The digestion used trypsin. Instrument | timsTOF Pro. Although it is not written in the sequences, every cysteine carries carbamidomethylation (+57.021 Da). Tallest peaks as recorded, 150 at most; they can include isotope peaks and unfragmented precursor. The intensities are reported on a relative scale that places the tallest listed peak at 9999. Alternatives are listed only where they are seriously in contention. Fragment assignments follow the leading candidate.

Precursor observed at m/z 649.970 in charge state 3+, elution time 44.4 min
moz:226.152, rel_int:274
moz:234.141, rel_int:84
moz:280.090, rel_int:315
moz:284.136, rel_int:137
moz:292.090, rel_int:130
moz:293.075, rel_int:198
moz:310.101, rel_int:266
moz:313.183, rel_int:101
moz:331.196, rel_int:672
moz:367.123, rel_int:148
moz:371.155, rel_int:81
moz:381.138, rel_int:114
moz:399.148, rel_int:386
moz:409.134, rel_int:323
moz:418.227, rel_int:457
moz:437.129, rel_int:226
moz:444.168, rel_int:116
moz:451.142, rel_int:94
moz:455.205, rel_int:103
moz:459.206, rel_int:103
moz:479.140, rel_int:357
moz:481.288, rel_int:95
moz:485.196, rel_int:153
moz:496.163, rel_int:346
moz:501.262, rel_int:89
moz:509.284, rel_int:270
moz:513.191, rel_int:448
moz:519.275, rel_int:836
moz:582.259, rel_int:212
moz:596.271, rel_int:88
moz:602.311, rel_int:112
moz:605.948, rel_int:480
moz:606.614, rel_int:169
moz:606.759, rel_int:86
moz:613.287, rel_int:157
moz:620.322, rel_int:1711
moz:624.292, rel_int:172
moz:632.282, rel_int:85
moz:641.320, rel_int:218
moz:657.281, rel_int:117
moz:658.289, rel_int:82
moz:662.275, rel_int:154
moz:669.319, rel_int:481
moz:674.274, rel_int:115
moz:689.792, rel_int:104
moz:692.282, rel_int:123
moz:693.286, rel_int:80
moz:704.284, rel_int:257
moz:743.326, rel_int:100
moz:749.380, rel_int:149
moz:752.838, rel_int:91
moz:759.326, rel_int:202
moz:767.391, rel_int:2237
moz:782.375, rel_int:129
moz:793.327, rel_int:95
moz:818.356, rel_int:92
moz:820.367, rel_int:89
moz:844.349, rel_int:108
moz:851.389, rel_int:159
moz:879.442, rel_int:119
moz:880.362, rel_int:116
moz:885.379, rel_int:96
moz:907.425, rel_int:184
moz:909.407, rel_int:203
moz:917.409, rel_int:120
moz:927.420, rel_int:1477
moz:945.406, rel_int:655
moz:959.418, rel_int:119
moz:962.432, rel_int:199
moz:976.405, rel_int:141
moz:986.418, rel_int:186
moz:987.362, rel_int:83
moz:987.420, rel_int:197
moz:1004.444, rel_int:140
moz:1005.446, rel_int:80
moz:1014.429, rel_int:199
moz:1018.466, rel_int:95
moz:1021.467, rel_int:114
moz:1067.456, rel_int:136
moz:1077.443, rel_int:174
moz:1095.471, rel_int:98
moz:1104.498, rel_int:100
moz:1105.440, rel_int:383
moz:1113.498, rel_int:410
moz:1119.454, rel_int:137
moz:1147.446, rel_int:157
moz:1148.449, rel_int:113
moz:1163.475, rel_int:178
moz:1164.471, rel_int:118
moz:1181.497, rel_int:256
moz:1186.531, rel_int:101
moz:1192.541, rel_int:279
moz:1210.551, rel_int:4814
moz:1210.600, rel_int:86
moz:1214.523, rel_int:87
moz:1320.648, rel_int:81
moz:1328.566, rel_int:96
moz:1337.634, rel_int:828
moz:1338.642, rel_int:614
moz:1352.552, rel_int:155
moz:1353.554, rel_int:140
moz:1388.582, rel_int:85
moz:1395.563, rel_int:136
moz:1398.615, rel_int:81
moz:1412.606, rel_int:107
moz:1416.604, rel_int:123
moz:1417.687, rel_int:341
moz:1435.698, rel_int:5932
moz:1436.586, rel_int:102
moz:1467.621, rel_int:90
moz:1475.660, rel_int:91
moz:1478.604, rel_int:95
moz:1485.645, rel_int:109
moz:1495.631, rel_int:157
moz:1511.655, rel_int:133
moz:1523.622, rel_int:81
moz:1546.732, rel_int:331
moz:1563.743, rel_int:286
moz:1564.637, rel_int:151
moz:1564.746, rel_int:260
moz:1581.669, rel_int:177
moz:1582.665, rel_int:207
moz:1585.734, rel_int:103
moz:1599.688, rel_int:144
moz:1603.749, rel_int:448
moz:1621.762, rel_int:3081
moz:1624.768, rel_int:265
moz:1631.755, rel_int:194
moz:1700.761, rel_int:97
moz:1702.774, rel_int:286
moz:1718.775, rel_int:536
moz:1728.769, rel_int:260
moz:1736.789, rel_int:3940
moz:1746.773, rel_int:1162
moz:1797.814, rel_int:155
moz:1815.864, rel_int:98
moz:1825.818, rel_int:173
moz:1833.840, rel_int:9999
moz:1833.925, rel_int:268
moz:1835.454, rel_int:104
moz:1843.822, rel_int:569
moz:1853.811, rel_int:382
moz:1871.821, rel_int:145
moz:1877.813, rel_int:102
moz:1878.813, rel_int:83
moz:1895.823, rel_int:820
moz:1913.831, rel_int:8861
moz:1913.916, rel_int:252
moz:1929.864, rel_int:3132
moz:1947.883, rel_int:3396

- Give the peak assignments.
  234.141 y2, 331.196 y3, 418.227 y4, 519.275 y5, 620.322 y6, 767.391 y7, 927.420 y8, 1113.498 y9, 1210.551 y10, 1435.698 y12, 1621.762 y14, 1736.789 y15, 1833.840 y16, 513.191 b5, 1021.467 b9, 1181.497 b10, 1328.566 b11, 313.183 y3-H2O, 501.262 y5-H2O, 602.311 y6-H2O, 749.380 y7-H2O, 909.407 y8-H2O, 455.205 y8-H2O^2, 1192.541 y10-H2O, 1417.687 y12-H2O, 1546.732 y13-H2O, 1603.749 y14-H2O, 1718.775 y15-H2O, 310.101 b3-NH3, 367.123 b4-NH3, 496.163 b5-NH3, 818.356 b8-NH3, 1004.444 b9-NH3, 1599.688 b14-H2O, 485.196 a5, 1947.883 prec, 226.152 internal PK, 284.136 internal PW, 399.148 internal PDGE, 444.168 internal PWC, 509.284 internal PKPW, 624.292 internal PDGEPK, 669.319 internal PKPWC, 692.282 internal PWCFT, 793.327 internal PWCFTT, 693.286 internal PWCFT+i, 1005.446 b9-NH3+i

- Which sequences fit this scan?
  {"NPDGEPKPWCFTTSPSK": "almost certain"}

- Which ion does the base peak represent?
  The peak at m/z 1833.840 belongs to y16, i.e. the last 16 residues (PDGEPKPWCFTTSPSK), charge 1+.

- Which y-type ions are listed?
  y2, y3, y4, y5, y6, y7, y8, y9, y10, y12, y14, y15 and y16.

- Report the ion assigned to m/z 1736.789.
  m/z 1736.789: y15, the last 15 residues (DGEPKPWCFTTSPSK), charge 1+.

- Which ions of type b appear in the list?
  b5, b9, b10 and b11.